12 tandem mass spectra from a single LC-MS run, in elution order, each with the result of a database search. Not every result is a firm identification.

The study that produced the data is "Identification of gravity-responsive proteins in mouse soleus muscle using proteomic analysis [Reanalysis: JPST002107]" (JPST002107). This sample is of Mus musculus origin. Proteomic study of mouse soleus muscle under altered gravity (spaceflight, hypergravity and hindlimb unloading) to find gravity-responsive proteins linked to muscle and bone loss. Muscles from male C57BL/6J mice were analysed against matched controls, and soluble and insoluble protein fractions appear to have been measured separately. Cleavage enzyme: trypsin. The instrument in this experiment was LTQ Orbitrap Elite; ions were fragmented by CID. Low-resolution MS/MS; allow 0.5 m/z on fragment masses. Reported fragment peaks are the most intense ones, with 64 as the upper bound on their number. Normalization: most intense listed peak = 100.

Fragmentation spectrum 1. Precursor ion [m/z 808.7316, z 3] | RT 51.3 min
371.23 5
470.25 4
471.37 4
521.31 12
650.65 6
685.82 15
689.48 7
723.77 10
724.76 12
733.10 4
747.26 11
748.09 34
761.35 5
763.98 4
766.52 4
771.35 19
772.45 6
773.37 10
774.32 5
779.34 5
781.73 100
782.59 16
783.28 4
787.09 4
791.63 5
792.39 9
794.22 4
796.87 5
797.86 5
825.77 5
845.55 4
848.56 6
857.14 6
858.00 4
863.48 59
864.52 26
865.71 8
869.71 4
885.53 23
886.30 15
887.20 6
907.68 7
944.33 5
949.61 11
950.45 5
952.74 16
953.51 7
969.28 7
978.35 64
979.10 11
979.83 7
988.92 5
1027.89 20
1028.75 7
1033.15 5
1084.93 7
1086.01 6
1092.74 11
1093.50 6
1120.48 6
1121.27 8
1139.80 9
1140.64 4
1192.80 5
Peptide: LAADVGKGSSQREFN[Deamidated]GLGDC[Carbamidomethyl]LTK
How sure: 90%
Calculated monoisotopic mass: 2423.1751 Da
Identified fragments:
371.23 b4
470.25 b5
521.31 y4
723.77 b14(2+) or y20(3+)
771.35 y22(3+) or a9
781.73 b15(2+)
863.48 y8
864.52 y8+i
885.53 y16(2+)
949.61 y17(2+)
952.74 b19(2+)
978.35 y9
1027.89 y19(2+)
1120.48 y21(2+)
1139.80 b22(2+)

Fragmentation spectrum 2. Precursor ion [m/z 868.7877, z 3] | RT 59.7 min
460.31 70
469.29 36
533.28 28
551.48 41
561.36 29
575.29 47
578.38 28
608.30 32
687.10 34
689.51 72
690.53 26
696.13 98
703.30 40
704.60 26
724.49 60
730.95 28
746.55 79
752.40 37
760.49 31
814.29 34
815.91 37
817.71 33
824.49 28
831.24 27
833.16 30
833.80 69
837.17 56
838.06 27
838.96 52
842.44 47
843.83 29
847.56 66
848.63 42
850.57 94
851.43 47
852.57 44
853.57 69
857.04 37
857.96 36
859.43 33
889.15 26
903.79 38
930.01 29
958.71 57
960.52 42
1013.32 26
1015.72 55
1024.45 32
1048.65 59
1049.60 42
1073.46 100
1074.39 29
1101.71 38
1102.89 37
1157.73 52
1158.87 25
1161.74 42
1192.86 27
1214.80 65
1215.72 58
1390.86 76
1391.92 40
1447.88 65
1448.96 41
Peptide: RYAGLK[Carbamidomethyl]PEELPTC[Carbamidomethyl]ESLKDTIAR
How sure: 25%
Identified fragments:
460.31 y4
533.28 a5
551.48 b9(2+)
561.36 b5
575.29 y5
696.13 y12(2+)
703.30 y6
746.55 b6
752.40 y13(2+)
903.79 y8
930.01 y16(2+)
1015.72 b17(2+)
1073.46 b18(2+)
1101.71 b9
1192.86 y10
1214.80 b10
1390.86 y12
1391.92 y12+i

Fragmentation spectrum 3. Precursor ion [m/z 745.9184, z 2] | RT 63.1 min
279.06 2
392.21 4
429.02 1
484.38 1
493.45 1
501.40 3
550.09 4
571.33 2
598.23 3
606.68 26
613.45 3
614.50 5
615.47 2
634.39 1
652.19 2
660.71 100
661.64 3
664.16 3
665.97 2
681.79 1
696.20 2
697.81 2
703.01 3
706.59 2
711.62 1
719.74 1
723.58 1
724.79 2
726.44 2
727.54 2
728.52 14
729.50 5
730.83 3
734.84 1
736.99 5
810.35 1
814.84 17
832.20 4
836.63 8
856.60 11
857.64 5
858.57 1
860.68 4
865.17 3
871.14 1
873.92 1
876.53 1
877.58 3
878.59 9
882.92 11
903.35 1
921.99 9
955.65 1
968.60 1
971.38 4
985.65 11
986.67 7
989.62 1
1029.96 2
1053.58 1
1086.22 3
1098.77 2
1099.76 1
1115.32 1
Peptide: YDLLEKNINIVR with an M+1 precursor
How sure: 80%
Alternatives: YDLLEKNIN[Deamidated]IVR - 5%
Identified fragments for the first candidate:
392.21 b3
501.40 y4
550.09 y9(2+)
606.68 y10(2+)
614.50 y5
615.47 y5+i
664.16 y11(2+)
728.52 y6
729.50 y6+i
856.60 y7
857.64 y7+i
985.65 y8
986.67 y8+i
1098.77 y9
1099.76 y9+i

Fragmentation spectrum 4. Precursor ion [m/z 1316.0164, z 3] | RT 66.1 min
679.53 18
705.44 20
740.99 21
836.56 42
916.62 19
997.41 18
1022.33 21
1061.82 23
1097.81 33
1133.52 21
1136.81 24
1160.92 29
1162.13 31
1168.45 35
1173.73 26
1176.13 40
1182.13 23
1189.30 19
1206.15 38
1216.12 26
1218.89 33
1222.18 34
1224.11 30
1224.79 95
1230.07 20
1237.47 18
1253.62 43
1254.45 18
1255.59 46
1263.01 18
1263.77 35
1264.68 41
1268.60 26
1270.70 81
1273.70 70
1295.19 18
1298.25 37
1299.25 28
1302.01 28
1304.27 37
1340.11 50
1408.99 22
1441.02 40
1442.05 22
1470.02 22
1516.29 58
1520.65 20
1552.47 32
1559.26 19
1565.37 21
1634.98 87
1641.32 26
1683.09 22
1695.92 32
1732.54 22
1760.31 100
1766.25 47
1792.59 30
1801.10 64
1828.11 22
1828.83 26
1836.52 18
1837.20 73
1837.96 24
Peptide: HHAAYVNNLN[Deamidated]ATEEKYHEALAKGDVTTQVALQPALK
How sure: 35%
Alternatives: HHAAYVN[Deamidated]NLNATEEKYHEALAKGDVTTQVALQPALK - 20%; HHAAYVNN[Deamidated]LNATEEKYHEALAKGDVTTQVALQPALK - 20%
Localization is not certain.
Identified fragments for the first candidate:
679.53 b6
997.41 b17(2+)
1061.82 b18(2+)
1097.81 b19(2+)
1173.73 b32(3+)
1182.13 y22-H2O(2+)
1206.15 b33(3+)
1224.79 y34(3+)
1253.62 b22(2+)
1255.59 y23(2+)
1268.60 y12
1270.70 y35(3+)
1340.11 b24(2+)
1441.02 y14
1442.05 y14+i
1520.65 y28(2+)
1695.92 b31(2+)
1760.31 b32(2+)
1801.10 y33(2+)
1828.83 a16
1836.52 y34(2+)

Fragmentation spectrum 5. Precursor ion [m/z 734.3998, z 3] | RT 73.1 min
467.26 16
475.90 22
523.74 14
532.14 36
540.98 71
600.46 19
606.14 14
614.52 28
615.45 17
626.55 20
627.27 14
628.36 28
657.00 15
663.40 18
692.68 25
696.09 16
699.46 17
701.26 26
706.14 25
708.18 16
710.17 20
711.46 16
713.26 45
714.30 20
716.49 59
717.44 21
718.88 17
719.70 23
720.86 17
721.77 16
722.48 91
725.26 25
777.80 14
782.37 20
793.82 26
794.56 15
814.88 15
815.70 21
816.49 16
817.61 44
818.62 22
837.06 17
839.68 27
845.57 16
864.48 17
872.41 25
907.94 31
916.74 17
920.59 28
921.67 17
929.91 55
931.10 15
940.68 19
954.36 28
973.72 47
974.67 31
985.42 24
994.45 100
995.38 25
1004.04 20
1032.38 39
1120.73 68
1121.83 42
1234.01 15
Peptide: HGVYNPNK[Carboxymethyl]IFGVTTLDIVR
How sure: 75%
Identified fragments:
699.46 y6-NH3
716.49 y6
717.44 y6+i
782.37 b7
817.61 y7
818.62 y7+i
907.94 b16(2+)
916.74 y8
973.72 y9
974.67 y9+i
1004.04 y17(2+)
1032.38 y18(2+)
1120.73 y10
1121.83 y10+i

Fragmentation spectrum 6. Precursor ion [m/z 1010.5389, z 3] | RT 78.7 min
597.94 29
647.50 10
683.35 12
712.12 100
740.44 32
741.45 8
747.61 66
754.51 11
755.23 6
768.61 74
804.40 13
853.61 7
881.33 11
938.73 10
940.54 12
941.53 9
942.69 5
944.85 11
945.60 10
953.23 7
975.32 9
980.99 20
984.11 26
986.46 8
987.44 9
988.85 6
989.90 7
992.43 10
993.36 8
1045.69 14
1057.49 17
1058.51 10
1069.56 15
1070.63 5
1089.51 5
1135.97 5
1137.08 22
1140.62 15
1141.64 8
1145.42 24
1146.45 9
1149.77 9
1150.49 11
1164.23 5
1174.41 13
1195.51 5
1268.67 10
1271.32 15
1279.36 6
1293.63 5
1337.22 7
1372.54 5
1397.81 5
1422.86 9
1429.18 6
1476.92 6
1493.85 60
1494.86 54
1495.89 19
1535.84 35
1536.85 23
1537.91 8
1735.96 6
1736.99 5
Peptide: TALAMGADRGIHVEIPGAQ[Deamidated]AESLGPLQVAR
How sure: 55%
Identified fragments:
597.94 b12(2+)
647.50 b13(2+)
683.35 y6
712.12 b14(2+)
740.44 y7
741.45 y7+i
747.61 y15(2+)
768.61 b15(2+)
804.40 y16(2+)
853.61 y8
881.33 b18(2+)
940.54 y9
941.53 y9+i
980.99 b20(2+)
987.44 y19(2+)
1045.69 b21(2+)
1057.49 b11
1058.51 b11+i
1069.56 y10
1070.63 y10+i
1089.51 b22(2+)
1140.62 y11
1141.64 y11+i
1145.42 b23(2+)
1150.49 y22(2+)
1174.41 b24(2+)
1279.36 b26(2+)
1293.63 b13
1337.22 y26(2+)
1397.81 y14
1429.18 y28(2+)
1535.84 b15
1536.85 b15+i

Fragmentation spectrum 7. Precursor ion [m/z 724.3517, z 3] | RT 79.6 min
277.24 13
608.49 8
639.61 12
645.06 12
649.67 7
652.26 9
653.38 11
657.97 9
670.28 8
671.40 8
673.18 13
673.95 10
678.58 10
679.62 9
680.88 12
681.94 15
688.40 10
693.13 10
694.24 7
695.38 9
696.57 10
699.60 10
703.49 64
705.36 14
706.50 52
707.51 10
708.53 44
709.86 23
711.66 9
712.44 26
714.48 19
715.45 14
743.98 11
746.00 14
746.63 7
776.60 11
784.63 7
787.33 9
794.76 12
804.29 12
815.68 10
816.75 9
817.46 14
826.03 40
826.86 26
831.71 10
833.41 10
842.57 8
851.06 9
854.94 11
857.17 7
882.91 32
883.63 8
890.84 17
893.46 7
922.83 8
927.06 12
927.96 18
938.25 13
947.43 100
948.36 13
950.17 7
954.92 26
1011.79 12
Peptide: FEELC[Carbamidomethyl]SDLFRGTLEPVEK with an M+2 precursor
How sure: 90%
Calculated monoisotopic mass: 2168.0460 Da
Identified fragments:
277.24 b2
645.06 y11(2+)
649.67 b10(2+)
714.48 y6
746.00 y13(2+)
826.03 y14(2+)
882.91 y15(2+)
947.43 b16(2+) or y16(2+)
1011.79 y17(2+) or b17(2+)

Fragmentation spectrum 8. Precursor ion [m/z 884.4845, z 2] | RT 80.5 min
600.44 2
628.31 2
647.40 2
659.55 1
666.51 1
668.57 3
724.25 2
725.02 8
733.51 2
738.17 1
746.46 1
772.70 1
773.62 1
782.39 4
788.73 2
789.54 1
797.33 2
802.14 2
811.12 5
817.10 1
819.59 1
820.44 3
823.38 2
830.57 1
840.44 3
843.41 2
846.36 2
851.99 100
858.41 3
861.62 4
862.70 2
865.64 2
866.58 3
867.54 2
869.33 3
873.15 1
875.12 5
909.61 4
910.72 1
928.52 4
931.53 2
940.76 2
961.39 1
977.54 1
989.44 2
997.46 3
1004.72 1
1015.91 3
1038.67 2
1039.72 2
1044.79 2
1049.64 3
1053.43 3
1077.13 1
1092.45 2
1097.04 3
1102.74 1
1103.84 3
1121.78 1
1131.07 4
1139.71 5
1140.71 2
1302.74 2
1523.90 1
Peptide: RFC[Carbamidomethyl]VGLQKIEEIFK with an M+1 precursor
How sure: 30%
Identified fragments:
647.40 y5-H2O
861.62 b7
862.70 b7+i
875.12 prec-H2O(2+)

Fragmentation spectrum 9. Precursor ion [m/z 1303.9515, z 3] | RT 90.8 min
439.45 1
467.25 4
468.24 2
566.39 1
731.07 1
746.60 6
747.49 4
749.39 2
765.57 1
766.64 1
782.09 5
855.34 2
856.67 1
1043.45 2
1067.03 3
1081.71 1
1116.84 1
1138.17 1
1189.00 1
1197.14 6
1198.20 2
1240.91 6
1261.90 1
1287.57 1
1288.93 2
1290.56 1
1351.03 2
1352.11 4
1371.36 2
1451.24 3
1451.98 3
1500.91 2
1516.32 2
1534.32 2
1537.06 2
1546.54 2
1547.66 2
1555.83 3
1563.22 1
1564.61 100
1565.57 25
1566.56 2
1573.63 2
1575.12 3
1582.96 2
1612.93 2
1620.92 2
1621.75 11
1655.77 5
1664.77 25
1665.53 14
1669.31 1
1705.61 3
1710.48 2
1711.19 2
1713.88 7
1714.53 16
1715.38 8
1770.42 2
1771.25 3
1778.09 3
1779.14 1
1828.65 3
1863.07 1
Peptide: QGANIVSLPEC[Carbamidomethyl]FNSPYGTTYFPDYAEKIPGESTQ[Deamidated]K
How sure: 35%
Alternatives: QGANIVSLPEC[Carbamidomethyl]FN[Deamidated]SPYGTTYFPDYAEKIPGESTQK - 5%
Localization is not certain.
Identified fragments for the first candidate:
1043.45 y27(3+)
1067.03 y19(2+)
1197.14 y21(2+)
1240.91 y22(2+)
1352.11 y12
1451.24 y25(2+)
1500.91 b14-NH3
1564.61 y27(2+)
1620.92 y28(2+)
1621.75 b29-H2O(2+)
1713.88 y30(2+)
1770.42 y31(2+)
1778.09 b16
1779.14 b16+i

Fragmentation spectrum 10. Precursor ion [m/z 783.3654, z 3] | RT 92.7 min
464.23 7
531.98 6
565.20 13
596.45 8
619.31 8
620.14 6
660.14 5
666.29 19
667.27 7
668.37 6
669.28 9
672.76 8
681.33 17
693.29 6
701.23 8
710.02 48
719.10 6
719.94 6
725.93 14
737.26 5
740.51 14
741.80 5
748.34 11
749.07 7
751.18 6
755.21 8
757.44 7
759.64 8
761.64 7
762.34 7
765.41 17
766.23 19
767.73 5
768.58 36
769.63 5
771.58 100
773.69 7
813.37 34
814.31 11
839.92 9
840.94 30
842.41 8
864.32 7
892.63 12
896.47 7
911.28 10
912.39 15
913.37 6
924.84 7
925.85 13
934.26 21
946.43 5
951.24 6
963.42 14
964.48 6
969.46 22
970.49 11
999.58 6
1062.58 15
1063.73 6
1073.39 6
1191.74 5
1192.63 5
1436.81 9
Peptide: WGEAGAEYVVESTGVFTTM[Carbamidomethyl]EK
How sure: 35%
Alternatives: WGEAGAEYVVESTGVFTTME[Carbamidomethyl]K - 30%; WGEAGAEYVVESTGVFTTMEK[Carbamidomethyl] - 10%
Localization is not certain.
Identified fragments for the first candidate:
464.23 y3
531.98 b10(2+)
565.20 y4
596.45 b11(2+)
666.29 y5
667.27 y5+i
681.33 b13-H2O(2+)
693.29 y12(2+)
701.23 b7
710.02 b14-H2O(2+)
768.58 b15(2+)
813.37 y6
814.31 y6+i
864.32 b8
892.63 b17(2+)
912.39 y7
913.37 y7+i
963.42 b9
964.48 b9+i
969.46 y8
970.49 y8+i
1062.58 b10
1063.73 b10+i

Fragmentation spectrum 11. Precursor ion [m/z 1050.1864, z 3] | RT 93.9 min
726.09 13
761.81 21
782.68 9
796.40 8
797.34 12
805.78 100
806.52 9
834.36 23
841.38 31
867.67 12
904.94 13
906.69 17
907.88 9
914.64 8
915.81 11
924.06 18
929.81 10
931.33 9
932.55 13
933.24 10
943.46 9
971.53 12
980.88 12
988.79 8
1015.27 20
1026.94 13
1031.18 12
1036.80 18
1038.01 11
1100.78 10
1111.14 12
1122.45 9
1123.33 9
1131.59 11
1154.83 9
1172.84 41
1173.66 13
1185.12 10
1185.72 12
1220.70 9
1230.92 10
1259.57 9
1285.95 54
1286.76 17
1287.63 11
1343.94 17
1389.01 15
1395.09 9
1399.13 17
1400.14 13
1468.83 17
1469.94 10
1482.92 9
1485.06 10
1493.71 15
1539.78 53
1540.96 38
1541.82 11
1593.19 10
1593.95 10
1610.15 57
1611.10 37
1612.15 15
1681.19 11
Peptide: [Carbamidomethyl]-YGKDATNVGDEGGFAPNILENNEALELLK
How sure: 15%
Alternatives: YGK[Carbamidomethyl]DATNVGDEGGFAPNILENNEALELLK - 10%
Localization is not certain.
Identified fragments for the first candidate:
726.09 b14-H2O(2+)
805.78 y14(2+)
841.38 y15(2+)
906.69 b8
907.88 b8+i
914.64 y16(2+)
929.81 y8
943.46 y17(2+)
1122.45 y21(2+)
1154.83 y10-H2O
1172.84 y10
1173.66 y10+i
1285.95 y11
1286.76 y11+i
1389.01 b26(2+)
1399.13 y12
1400.14 y12+i
1468.83 b14
1469.94 b14+i
1539.78 b15
1540.96 b15+i
1610.15 y14
1611.10 y14+i
1681.19 y15

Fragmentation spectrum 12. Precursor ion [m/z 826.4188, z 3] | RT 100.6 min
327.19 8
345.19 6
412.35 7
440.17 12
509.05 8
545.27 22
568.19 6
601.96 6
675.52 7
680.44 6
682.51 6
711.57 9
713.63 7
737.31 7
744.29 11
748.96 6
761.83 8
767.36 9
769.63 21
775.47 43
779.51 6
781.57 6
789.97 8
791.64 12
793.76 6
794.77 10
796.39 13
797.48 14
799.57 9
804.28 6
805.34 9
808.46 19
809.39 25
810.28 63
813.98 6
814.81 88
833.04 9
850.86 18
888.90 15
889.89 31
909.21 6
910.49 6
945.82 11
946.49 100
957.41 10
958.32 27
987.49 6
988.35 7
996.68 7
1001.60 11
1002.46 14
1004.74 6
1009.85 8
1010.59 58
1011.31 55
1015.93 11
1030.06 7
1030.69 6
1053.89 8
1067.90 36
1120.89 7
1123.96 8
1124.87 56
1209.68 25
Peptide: QTNLENLDQ[Deamidated]AFSVAERDLGVTR
How sure: 75%
Identified fragments:
327.19 b3-NH3
440.17 b4-NH3
545.27 y5
568.19 b5-H2O
601.96 y11(2+)
675.52 y12(2+)
775.47 y14(2+)
796.39 b7-NH3
833.04 y15(2+)
889.89 y16(2+)
910.49 b8-H2O
946.49 y17(2+)
1011.31 y18(2+)
1067.90 y19(2+)
1124.87 y20(2+)